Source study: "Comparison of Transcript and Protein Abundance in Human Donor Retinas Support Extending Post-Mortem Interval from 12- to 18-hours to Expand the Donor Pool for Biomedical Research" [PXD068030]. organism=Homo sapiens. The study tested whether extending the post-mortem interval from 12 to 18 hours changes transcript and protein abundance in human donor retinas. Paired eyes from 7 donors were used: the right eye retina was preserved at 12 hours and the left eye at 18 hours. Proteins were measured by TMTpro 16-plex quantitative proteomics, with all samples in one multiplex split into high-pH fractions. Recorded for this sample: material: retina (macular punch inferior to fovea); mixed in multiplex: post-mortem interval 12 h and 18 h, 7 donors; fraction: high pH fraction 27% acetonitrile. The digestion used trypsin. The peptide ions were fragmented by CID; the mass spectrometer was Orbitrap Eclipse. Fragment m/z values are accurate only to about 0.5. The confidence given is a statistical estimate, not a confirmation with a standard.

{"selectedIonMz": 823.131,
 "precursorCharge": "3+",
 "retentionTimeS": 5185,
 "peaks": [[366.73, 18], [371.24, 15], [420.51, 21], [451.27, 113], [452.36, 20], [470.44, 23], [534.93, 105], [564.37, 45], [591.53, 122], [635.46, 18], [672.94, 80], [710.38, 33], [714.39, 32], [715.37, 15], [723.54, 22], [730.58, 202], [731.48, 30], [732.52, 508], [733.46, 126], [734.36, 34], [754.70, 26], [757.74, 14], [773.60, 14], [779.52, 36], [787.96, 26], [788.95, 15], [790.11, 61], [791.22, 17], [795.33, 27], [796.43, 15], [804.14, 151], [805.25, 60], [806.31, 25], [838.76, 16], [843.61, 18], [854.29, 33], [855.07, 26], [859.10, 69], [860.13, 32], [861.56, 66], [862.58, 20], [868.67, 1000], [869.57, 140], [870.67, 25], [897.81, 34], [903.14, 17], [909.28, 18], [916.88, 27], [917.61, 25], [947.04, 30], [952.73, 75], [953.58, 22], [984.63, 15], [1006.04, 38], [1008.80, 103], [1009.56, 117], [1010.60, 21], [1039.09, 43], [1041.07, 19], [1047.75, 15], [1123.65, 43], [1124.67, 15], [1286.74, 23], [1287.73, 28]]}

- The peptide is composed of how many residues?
  Peptide length = 16 residues.

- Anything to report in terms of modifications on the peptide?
  Yes, the peptide carries a TMTpro tag on the N-terminus and a TMTpro tag on K16.

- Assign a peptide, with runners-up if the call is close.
  (+304.21)-DLAHVVEIYDFEPALK(+304.21)
P(correct): 0.99
Other possibilities: none

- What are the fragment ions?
  451.27: y1, 564.37: y2, 635.46: y3, 732.52: y4, 861.56: y5, 1123.65: y7, 1286.74: y8, 470.44: b6²⁺, 534.93: b7²⁺, 591.53: b8²⁺, 672.94: b9²⁺, 730.58: b10²⁺, 804.14: b11²⁺, 868.67: b12²⁺, 952.73: b14²⁺, 1008.80: y6 or b15²⁺, 452.36: y1+i, 733.46: y4+i, 862.58: y5+i, 1124.67: y7+i

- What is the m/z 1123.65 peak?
  At m/z 1123.65: y7, corresponding to the last 7 residues (DFEPALK), charge 1+.